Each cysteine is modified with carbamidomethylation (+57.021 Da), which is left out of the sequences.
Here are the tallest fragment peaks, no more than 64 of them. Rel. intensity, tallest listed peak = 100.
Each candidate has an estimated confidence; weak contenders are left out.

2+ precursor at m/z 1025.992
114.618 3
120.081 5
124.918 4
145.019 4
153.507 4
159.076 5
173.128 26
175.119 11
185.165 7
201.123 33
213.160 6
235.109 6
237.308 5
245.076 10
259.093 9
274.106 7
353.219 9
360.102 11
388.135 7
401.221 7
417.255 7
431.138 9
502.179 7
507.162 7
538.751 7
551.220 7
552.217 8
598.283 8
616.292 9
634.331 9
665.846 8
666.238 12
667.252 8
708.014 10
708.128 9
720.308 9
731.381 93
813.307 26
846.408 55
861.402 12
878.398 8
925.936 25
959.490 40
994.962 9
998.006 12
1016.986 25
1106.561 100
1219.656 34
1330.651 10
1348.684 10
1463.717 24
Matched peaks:
  120.081 imm(F)
  173.128 a2
  175.119 y1
  201.123 b2
  245.076 int. ED
  259.093 int. EE
  388.135 int. EEE
  417.255 y3
  665.846 y11-H2O 2+
  731.381 y6
  846.408 y7
  861.402 y14 2+
  959.490 y8
  1016.986 precursor-H2O 2+
  1106.561 y9
  1219.656 y10
  1348.684 y11
  1463.717 y12
Proposed peptide: TVEEEDQ(deam)IFLDGQENKR (prob. 0.85)
Modifications: deamidation on Q7; Chemical formula: C86H135N23O35; Bonds covered: 11 of 16; Residues the ladder does not order: T1-V2, G12-E14, N15-K16

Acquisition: The sample was obtained from Homo sapiens. Digestion was done with trypsin. The fragmentation method was HCD.